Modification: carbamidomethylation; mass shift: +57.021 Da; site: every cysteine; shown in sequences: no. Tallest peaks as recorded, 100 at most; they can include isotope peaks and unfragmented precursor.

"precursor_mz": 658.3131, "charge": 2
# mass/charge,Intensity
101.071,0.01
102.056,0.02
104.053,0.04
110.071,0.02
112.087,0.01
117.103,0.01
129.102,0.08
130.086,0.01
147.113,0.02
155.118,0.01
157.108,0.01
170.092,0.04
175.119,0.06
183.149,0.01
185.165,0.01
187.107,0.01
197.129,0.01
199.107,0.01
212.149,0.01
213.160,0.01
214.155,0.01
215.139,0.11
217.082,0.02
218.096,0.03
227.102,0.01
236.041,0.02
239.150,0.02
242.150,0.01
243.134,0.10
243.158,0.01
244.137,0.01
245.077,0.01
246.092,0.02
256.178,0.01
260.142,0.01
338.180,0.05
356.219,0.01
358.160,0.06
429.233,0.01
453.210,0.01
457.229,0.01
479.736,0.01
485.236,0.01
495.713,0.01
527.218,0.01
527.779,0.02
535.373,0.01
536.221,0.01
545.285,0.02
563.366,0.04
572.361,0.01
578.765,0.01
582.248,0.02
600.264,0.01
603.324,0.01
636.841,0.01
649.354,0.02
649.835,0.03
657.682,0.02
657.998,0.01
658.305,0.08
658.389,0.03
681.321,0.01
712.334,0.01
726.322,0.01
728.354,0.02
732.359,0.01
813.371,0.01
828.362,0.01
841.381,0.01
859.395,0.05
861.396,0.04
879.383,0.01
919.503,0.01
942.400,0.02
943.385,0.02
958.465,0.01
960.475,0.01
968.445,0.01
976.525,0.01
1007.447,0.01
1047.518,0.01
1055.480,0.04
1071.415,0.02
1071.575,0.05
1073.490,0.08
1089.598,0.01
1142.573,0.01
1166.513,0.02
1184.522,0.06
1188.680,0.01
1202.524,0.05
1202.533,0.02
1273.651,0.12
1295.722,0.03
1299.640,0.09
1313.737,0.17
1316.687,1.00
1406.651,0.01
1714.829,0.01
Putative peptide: IEDVMKDHSEL
Assignment confidence: 0.99
Chemical formula: C55H90N14O21S
Theoretical neutral mass: 1314.6126 Da
Bonds covered: 10 of 10
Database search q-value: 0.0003
Protein: Mesencephalic astrocyte-derived neurotrophic factor homolog (NEMVEDRAFT_v1g84327, A7RKA3)
Position in protein: 52-62
Species: Nematostella vectensis
Residues the ladder does not order: none
Identified fragments: 102.056 imm(E), 104.053 imm(M), 110.071 imm(H), 215.139 a2, 243.134 b2, 244.137 b2 iso1, 358.160 b3, 429.233 a4, 457.229 b4, 479.736 y8^2, 485.236 y4, 582.248 y5-H2O, 600.264 y5, 728.354 y6, 813.371 b7-H2O, 841.381 y7-H2O, 859.395 y7, 958.465 y8, 968.445 b8, 1055.480 b9, 1073.490 y9, 1166.513 b10-H2O, 1184.522 b10, 1202.533 y10

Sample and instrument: Origin (species): Nematostella vectensis. Digested with trypsin. The mass spectrometer used for acquisition was Q Exactive. Fragment m/z values are singly charged equivalents where a charge could be assigned, and as recorded otherwise.